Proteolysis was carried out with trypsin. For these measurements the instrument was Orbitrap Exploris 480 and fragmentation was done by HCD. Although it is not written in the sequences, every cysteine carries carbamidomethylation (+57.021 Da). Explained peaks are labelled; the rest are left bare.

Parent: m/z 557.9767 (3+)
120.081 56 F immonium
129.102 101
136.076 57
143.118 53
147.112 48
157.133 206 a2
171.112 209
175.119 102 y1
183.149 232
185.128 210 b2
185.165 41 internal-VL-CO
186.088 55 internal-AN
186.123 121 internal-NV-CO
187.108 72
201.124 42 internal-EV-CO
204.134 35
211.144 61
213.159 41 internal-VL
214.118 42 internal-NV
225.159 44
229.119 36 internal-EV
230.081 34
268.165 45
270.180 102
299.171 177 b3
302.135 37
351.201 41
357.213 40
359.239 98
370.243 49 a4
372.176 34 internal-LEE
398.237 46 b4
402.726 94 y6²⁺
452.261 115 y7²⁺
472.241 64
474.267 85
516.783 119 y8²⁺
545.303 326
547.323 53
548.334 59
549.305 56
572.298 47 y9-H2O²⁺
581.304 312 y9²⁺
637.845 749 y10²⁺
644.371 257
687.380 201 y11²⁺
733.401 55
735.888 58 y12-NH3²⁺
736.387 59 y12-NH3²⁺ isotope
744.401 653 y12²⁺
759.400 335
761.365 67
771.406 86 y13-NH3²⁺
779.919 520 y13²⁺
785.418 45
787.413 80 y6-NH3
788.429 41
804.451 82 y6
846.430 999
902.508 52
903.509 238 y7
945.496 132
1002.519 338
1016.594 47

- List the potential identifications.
  IANVLEEVPQTFRR, 99%
Likely interfering peptide: LGVSDVADAIR (2+, m/z 558.30): 171.112 = b2; 270.180 = b3; 357.213 = b4; 359.239 = y3; 472.241 = b5; 474.267 = y4; 545.303 = y5; 644.371 = y6; 759.400 = y7; 846.430 = y8; 945.496 = y9; 1002.519 = y10